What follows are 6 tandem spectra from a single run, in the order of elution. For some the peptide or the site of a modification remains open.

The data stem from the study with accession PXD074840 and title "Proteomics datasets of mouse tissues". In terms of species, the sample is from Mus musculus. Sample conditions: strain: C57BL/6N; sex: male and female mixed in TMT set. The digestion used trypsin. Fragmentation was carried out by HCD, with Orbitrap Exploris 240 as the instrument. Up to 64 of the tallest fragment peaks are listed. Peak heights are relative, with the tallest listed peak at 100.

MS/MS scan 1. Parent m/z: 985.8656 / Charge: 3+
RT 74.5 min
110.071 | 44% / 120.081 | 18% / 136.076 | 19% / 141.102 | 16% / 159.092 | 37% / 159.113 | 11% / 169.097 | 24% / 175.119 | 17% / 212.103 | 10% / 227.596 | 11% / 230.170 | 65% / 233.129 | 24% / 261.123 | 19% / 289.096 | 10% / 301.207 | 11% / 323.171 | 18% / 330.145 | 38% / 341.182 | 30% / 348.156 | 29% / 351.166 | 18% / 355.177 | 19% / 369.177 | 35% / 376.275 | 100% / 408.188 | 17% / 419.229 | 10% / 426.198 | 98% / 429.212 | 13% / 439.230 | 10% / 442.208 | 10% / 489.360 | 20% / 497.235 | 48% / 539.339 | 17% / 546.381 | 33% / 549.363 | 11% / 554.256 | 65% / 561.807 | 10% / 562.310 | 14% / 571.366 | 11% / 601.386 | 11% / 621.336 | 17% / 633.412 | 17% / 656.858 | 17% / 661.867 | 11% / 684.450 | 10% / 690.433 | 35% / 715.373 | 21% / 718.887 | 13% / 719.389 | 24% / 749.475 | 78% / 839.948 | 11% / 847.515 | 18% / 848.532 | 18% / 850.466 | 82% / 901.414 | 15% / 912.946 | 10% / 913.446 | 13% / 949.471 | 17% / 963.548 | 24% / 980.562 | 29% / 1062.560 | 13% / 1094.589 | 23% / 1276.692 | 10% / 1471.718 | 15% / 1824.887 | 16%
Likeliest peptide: (+229.16)-RNPEGPLEISNLETIISFPGGESLR isolated at M+1
Estimated confidence: 90%
Calculated monoisotopic mass: 2953.5712 Da
Interpreted peaks:
110.071 | 44% = none / 120.081 | 18% = Imm-F / 136.076 | 19% = none / 141.102 | 16% = none / 159.092 | 37% = none / 159.113 | 11% = none / 169.097 | 24% = none / 175.119 | 17% = y(1) / 212.103 | 10% = none / 227.596 | 11% = none / 230.170 | 65% = intact tag / 233.129 | 24% = none / 261.123 | 19% = none / 289.096 | 10% = none / 301.207 | 11% = none / 323.171 | 18% = none / 330.145 | 38% = none / 341.182 | 30% = none / 348.156 | 29% = none / 351.166 | 18% = none / 355.177 | 19% = none / 369.177 | 35% = none / 376.275 | 100% = none / 408.188 | 17% = none / 419.229 | 10% = none / 426.198 | 98% = none / 429.212 | 13% = none / 439.230 | 10% = none / 442.208 | 10% = none / 489.360 | 20% = none / 497.235 | 48% = none / 539.339 | 17% = none / 546.381 | 33% = none / 549.363 | 11% = none / 554.256 | 65% = none / 561.807 | 10% = b(8)²⁺ / 562.310 | 14% = b(8)²⁺ iso1 / 571.366 | 11% = none / 601.386 | 11% = none / 621.336 | 17% = none / 633.412 | 17% = none / 656.858 | 17% = none / 661.867 | 11% = b(10)²⁺ / 684.450 | 10% = none / 690.433 | 35% = none / 715.373 | 21% = y(7) / 718.887 | 13% = b(11)²⁺ / 719.389 | 24% = b(11)²⁺ iso1 / 749.475 | 78% = none / 839.948 | 11% = b(13)²⁺ / 847.515 | 18% = none / 848.532 | 18% = none / 850.466 | 82% = none / 901.414 | 15% = none / 912.946 | 10% = none / 913.446 | 13% = none / 949.471 | 17% = y(9) / 963.548 | 24% = none / 980.562 | 29% = none / 1062.560 | 13% = y(10) / 1094.589 | 23% = none / 1276.692 | 10% = y(12) / 1471.718 | 15% = none / 1824.887 | 16% = none

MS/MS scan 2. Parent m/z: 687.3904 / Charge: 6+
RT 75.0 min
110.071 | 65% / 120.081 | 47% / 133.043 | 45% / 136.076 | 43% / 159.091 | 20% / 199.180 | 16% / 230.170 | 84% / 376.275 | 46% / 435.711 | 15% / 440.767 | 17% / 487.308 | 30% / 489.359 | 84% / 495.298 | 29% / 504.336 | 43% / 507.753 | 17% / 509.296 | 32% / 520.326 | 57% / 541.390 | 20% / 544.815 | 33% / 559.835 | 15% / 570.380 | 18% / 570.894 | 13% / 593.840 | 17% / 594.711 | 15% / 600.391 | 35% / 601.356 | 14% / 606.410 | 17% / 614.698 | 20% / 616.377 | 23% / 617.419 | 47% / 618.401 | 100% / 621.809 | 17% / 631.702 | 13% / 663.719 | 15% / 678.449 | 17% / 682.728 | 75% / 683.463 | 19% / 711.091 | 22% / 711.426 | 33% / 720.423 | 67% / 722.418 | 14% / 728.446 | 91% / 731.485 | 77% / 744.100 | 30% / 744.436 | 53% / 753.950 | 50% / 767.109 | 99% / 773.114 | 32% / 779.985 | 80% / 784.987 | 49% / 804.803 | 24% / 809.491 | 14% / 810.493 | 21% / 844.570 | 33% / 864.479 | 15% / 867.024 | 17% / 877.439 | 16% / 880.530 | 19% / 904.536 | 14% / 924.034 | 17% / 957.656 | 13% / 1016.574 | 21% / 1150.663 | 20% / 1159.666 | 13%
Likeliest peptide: (+229.16)-IVVHMAHALK(+229.16)PGEFGLASIC(+57.02)N(+0.98)GGGGASALLIEK(+229.16)L
Estimated confidence: 90%
Calculated monoisotopic mass: 4118.2993 Da
Precursor mass error: -0.1 ppm
Interpreted peaks:
110.071 | 65% = Imm-H / 120.081 | 47% = Imm-F / 133.043 | 45% = Imm-C(cam) / 136.076 | 43% = none / 159.091 | 20% = none / 199.180 | 16% = none / 230.170 | 84% = intact tag / 376.275 | 46% = none / 435.711 | 15% = none / 440.767 | 17% = b(6)²⁺ / 487.308 | 30% = internal EK(+229.16) / 489.359 | 84% = y(2) / 495.298 | 29% = none / 504.336 | 43% = none / 507.753 | 17% = none / 509.296 | 32% = b(7)²⁺ / 520.326 | 57% = b(10)³⁺ / 541.390 | 20% = b(3) / 544.815 | 33% = b(8)²⁺ / 559.835 | 15% = none / 570.380 | 18% = none / 570.894 | 13% = none / 593.840 | 17% = none / 594.711 | 15% = none / 600.391 | 35% = y(3)-H2O / 601.356 | 14% = b(9)²⁺ / 606.410 | 17% = none / 614.698 | 20% = b(13)³⁺ / 616.377 | 23% = none / 617.419 | 47% = none / 618.401 | 100% = y(3) / 621.809 | 17% = none / 631.702 | 13% = none / 663.719 | 15% = b(14)³⁺ / 678.449 | 17% = b(4) / 682.728 | 75% = b(15)³⁺ / 683.463 | 19% = none / 711.091 | 22% = none / 711.426 | 33% = none / 720.423 | 67% = b(16)³⁺ / 722.418 | 14% = none / 728.446 | 91% = none / 731.485 | 77% = y(4) / 744.100 | 30% = b(17)³⁺ / 744.436 | 53% = b(17)³⁺ iso1 / 753.950 | 50% = none / 767.109 | 99% = none / 773.114 | 32% = b(18)³⁺ / 779.985 | 80% = b(10)²⁺ / 784.987 | 49% = none / 804.803 | 24% = none / 809.491 | 14% = b(5) / 810.493 | 21% = none / 844.570 | 33% = y(5) / 864.479 | 15% = none / 867.024 | 17% = none / 877.439 | 16% = none / 880.530 | 19% = b(6) / 904.536 | 14% = none / 924.034 | 17% = none / 957.656 | 13% = y(6) / 1016.574 | 21% = none / 1150.663 | 20% = none / 1159.666 | 13% = none

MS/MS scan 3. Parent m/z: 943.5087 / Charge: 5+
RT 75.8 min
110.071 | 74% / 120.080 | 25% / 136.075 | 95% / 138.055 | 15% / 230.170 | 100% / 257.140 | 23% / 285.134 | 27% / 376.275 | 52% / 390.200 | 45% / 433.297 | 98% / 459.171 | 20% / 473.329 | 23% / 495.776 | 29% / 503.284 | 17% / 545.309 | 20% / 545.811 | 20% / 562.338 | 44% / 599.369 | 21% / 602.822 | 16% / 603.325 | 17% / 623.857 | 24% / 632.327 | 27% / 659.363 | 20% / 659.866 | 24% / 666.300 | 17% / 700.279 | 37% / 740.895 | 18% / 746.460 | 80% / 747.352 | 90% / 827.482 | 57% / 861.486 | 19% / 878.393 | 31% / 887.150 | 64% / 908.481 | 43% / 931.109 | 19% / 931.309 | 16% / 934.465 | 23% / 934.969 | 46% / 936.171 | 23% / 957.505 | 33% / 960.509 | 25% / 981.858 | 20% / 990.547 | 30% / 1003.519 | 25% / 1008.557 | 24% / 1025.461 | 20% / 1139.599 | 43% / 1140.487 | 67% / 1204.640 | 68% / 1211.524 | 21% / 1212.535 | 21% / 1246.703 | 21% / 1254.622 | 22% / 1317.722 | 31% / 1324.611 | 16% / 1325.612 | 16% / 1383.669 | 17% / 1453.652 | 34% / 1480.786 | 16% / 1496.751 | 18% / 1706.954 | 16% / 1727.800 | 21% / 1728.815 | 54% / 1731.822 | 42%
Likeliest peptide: (+229.16)-QLQLDYVDLYLIHFPMAM(+15.99)K(+229.16)PGENYLPK(+229.16)DEN(+0.98)GK(+229.16)
Estimated confidence: 40%
Other possibilities: (+229.16)-QLQLDYVDLYLIHFPM(+15.99)AMK(+229.16)PGENYLPK(+229.16)DEN(+0.98)GK(+229.16) (40%)
Too few site-determining ions to place the modification firmly.
Interpreted peaks (top candidate):
110.071 | 74% = Imm-H / 120.080 | 25% = Imm-F / 136.075 | 95% = Imm-Y / 138.055 | 15% = none / 230.170 | 100% = intact tag / 257.140 | 23% = none / 285.134 | 27% = none / 376.275 | 52% = y(1) / 390.200 | 45% = none / 433.297 | 98% = y(2) / 459.171 | 20% = none / 473.329 | 23% = none / 495.776 | 29% = none / 503.284 | 17% = none / 545.309 | 20% = none / 545.811 | 20% = none / 562.338 | 44% = none / 599.369 | 21% = b(3) / 602.822 | 16% = none / 603.325 | 17% = none / 623.857 | 24% = y(7)²⁺ / 632.327 | 27% = none / 659.363 | 20% = none / 659.866 | 24% = none / 666.300 | 17% = none / 700.279 | 37% = none / 740.895 | 18% = none / 746.460 | 80% = none / 747.352 | 90% = none / 827.482 | 57% = b(5) / 861.486 | 19% = none / 878.393 | 31% = none / 887.150 | 64% = none / 908.481 | 43% = y(18)³⁺ / 931.109 | 19% = none / 931.309 | 16% = none / 934.465 | 23% = none / 934.969 | 46% = none / 936.171 | 23% = none / 957.505 | 33% = y(19)³⁺ / 960.509 | 25% = y(13)²⁺ / 981.858 | 20% = none / 990.547 | 30% = b(6) / 1003.519 | 25% = none / 1008.557 | 24% = none / 1025.461 | 20% = none / 1139.599 | 43% = none / 1140.487 | 67% = none / 1204.640 | 68% = b(8) / 1211.524 | 21% = none / 1212.535 | 21% = none / 1246.703 | 21% = y(7) / 1254.622 | 22% = none / 1317.722 | 31% = b(9) / 1324.611 | 16% = none / 1325.612 | 16% = none / 1383.669 | 17% = none / 1453.652 | 34% = none / 1480.786 | 16% = b(10) / 1496.751 | 18% = none / 1706.954 | 16% = b(12) / 1727.800 | 21% = none / 1728.815 | 54% = none / 1731.822 | 42% = none

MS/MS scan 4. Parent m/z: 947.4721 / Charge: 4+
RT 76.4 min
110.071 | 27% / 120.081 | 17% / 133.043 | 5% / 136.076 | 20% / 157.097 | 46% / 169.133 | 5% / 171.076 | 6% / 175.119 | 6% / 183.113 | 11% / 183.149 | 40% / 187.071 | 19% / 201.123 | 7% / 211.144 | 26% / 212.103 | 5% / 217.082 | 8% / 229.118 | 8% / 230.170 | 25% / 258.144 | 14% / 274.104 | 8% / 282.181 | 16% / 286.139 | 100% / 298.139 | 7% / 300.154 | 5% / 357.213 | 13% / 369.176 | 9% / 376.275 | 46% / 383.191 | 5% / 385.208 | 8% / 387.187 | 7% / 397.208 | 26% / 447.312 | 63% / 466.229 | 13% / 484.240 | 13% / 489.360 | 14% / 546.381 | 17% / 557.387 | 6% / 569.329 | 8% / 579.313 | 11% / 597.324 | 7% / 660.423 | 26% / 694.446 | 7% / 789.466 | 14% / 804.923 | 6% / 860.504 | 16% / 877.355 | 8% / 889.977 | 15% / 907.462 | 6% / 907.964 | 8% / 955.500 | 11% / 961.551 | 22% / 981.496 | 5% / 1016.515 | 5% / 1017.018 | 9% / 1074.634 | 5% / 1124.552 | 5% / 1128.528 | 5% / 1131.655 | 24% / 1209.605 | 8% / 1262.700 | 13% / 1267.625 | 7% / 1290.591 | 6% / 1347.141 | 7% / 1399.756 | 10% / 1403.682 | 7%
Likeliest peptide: VGEVPLADSILC(+57.02)DGLTDAFHNYHMGITAENVAK(+229.16)
Estimated confidence: 99%
Calculated monoisotopic mass: 3785.8596 Da
Precursor mass error: -0.1 ppm
Interpreted peaks:
110.071 | 27% = Imm-H / 120.081 | 17% = Imm-F / 133.043 | 5% = Imm-C(cam) / 136.076 | 20% = Imm-Y / 157.097 | 46% = b(2) / 169.133 | 5% = none / 171.076 | 6% = none / 175.119 | 6% = none / 183.113 | 11% = internal SI-H2O / 183.149 | 40% = internal PL-CO / 187.071 | 19% = internal GE / 201.123 | 7% = internal SI / 211.144 | 26% = internal PL / 212.103 | 5% = none / 217.082 | 8% = internal TD / 229.118 | 8% = internal EV / 230.170 | 25% = intact tag / 258.144 | 14% = a(3) / 274.104 | 8% = internal ADS / 282.181 | 16% = internal PLA / 286.139 | 100% = b(3) / 298.139 | 7% = none / 300.154 | 5% = internal LAD / 357.213 | 13% = a(4) / 369.176 | 9% = none / 376.275 | 46% = y(1) / 383.191 | 5% = internal GEVP / 385.208 | 8% = b(4) / 387.187 | 7% = internal LADS / 397.208 | 26% = internal PLAD / 447.312 | 63% = y(2) / 466.229 | 13% = none / 484.240 | 13% = internal PLADS / 489.360 | 14% = none / 546.381 | 17% = y(3) / 557.387 | 6% = none / 569.329 | 8% = none / 579.313 | 11% = none / 597.324 | 7% = internal PLADSI / 660.423 | 26% = y(4) / 694.446 | 7% = none / 789.466 | 14% = y(5) / 804.923 | 6% = none / 860.504 | 16% = y(6) / 877.355 | 8% = none / 889.977 | 15% = none / 907.462 | 6% = y(14)²⁺ / 907.964 | 8% = y(14)²⁺ iso1 / 955.500 | 11% = none / 961.551 | 22% = y(7) / 981.496 | 5% = none / 1016.515 | 5% = y(16)²⁺ / 1017.018 | 9% = y(16)²⁺ iso1 / 1074.634 | 5% = y(8) / 1124.552 | 5% = y(18)²⁺ / 1128.528 | 5% = none / 1131.655 | 24% = y(9) / 1209.605 | 8% = y(20)²⁺ / 1262.700 | 13% = y(10) / 1267.625 | 7% = none / 1290.591 | 6% = none / 1347.141 | 7% = y(22)²⁺ / 1399.756 | 10% = y(11) / 1403.682 | 7% = y(23)²⁺

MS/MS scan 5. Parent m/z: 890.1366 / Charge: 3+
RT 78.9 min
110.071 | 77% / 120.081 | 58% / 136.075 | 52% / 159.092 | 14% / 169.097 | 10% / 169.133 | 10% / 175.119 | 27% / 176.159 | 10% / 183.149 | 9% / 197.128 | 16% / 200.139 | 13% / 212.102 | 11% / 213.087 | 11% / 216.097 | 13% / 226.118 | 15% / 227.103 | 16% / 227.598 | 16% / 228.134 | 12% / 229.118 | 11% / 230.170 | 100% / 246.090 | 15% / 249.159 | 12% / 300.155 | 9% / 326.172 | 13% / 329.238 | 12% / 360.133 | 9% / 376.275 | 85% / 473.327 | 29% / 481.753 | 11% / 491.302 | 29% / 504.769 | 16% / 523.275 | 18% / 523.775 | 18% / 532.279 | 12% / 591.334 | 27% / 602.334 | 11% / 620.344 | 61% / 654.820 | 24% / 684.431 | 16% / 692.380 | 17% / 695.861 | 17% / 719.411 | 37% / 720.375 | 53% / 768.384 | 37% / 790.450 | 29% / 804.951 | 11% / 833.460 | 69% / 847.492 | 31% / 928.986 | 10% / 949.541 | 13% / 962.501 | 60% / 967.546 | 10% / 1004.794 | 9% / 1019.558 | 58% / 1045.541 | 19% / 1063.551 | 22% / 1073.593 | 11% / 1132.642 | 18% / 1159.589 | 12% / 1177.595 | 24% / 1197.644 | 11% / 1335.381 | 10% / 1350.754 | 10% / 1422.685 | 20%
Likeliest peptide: (+229.16)-VFDEIETNMNLIGATAVEDK(+229.16) isolated at M+1
Estimated confidence: 99%
Calculated monoisotopic mass: 2666.3879 Da
Interpreted peaks:
110.071 | 77% = none / 120.081 | 58% = Imm-F / 136.075 | 52% = none / 159.092 | 14% = none / 169.097 | 10% = none / 169.133 | 10% = none / 175.119 | 27% = none / 176.159 | 10% = none / 183.149 | 9% = none / 197.128 | 16% = none / 200.139 | 13% = internal NL-CO / 212.102 | 11% = none / 213.087 | 11% = none / 216.097 | 13% = internal TN / 226.118 | 15% = none / 227.103 | 16% = none / 227.598 | 16% = none / 228.134 | 12% = internal NL / 229.118 | 11% = internal VE / 230.170 | 100% = intact tag / 246.090 | 15% = internal NM / 249.159 | 12% = none / 300.155 | 9% = internal AVE / 326.172 | 13% = none / 329.238 | 12% = b(1) / 360.133 | 9% = internal NMN / 376.275 | 85% = y(1) / 473.327 | 29% = none / 481.753 | 11% = none / 491.302 | 29% = y(2) / 504.769 | 16% = none / 523.275 | 18% = none / 523.775 | 18% = none / 532.279 | 12% = none / 591.334 | 27% = b(3) / 602.334 | 11% = y(3)-H2O / 620.344 | 61% = y(3) / 654.820 | 24% = none / 684.431 | 16% = none / 692.380 | 17% = a(4) / 695.861 | 17% = none / 719.411 | 37% = y(4) / 720.375 | 53% = b(4) / 768.384 | 37% = none / 790.450 | 29% = y(5) / 804.951 | 11% = none / 833.460 | 69% = b(5) / 847.492 | 31% = none / 928.986 | 10% = none / 949.541 | 13% = none / 962.501 | 60% = b(6) / 967.546 | 10% = none / 1004.794 | 9% = none / 1019.558 | 58% = y(8) / 1045.541 | 19% = b(7)-H2O / 1063.551 | 22% = b(7) / 1073.593 | 11% = none / 1132.642 | 18% = y(9) / 1159.589 | 12% = b(8)-H2O / 1177.595 | 24% = b(8) / 1197.644 | 11% = none / 1335.381 | 10% = none / 1350.754 | 10% = none / 1422.685 | 20% = b(10)

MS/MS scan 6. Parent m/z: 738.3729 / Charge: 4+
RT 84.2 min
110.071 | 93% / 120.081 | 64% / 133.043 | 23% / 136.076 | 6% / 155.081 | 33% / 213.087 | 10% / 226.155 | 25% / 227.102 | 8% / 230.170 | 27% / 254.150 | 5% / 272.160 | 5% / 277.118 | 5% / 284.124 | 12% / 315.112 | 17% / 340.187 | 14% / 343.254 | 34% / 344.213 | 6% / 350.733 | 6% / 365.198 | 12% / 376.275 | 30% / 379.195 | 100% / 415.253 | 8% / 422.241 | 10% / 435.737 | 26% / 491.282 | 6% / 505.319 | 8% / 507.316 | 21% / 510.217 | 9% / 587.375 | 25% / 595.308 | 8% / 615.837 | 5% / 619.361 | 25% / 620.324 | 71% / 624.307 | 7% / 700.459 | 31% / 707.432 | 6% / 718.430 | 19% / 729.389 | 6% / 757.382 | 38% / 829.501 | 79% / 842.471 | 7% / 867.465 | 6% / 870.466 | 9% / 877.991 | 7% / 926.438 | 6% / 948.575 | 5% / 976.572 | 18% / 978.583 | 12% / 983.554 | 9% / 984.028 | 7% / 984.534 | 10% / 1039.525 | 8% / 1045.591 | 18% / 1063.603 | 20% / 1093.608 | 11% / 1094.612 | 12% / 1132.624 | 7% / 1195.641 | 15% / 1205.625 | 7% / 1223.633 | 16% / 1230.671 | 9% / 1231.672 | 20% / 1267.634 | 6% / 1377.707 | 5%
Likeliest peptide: FEALAAHDALVELSGAMNTAAC(+57.02)SLMK(+229.16)
Estimated confidence: 90%
Calculated monoisotopic mass: 2949.4601 Da
Precursor mass error: +0.8 ppm
Interpreted peaks:
110.071 | 93% = Imm-H / 120.081 | 64% = Imm-F / 133.043 | 23% = Imm-C(cam) / 136.076 | 6% = none / 155.081 | 33% = none / 213.087 | 10% = none / 226.155 | 25% = none / 227.102 | 8% = none / 230.170 | 27% = intact tag / 254.150 | 5% = none / 272.160 | 5% = none / 277.118 | 5% = b(2) / 284.124 | 12% = none / 315.112 | 17% = none / 340.187 | 14% = none / 343.254 | 34% = none / 344.213 | 6% = none / 350.733 | 6% = none / 365.198 | 12% = none / 376.275 | 30% = y(1) / 379.195 | 100% = none / 415.253 | 8% = none / 422.241 | 10% = none / 435.737 | 26% = none / 491.282 | 6% = none / 505.319 | 8% = none / 507.316 | 21% = y(2) / 510.217 | 9% = none / 587.375 | 25% = none / 595.308 | 8% = none / 615.837 | 5% = none / 619.361 | 25% = none / 620.324 | 71% = none / 624.307 | 7% = none / 700.459 | 31% = none / 707.432 | 6% = y(4) / 718.430 | 19% = none / 729.389 | 6% = none / 757.382 | 38% = none / 829.501 | 79% = none / 842.471 | 7% = none / 867.465 | 6% = y(5) / 870.466 | 9% = none / 877.991 | 7% = none / 926.438 | 6% = b(9) / 948.575 | 5% = none / 976.572 | 18% = none / 978.583 | 12% = none / 983.554 | 9% = none / 984.028 | 7% = none / 984.534 | 10% = none / 1039.525 | 8% = b(10) / 1045.591 | 18% = none / 1063.603 | 20% = none / 1093.608 | 11% = none / 1094.612 | 12% = none / 1132.624 | 7% = none / 1195.641 | 15% = none / 1205.625 | 7% = none / 1223.633 | 16% = none / 1230.671 | 9% = none / 1231.672 | 20% = none / 1267.634 | 6% = b(12) / 1377.707 | 5% = none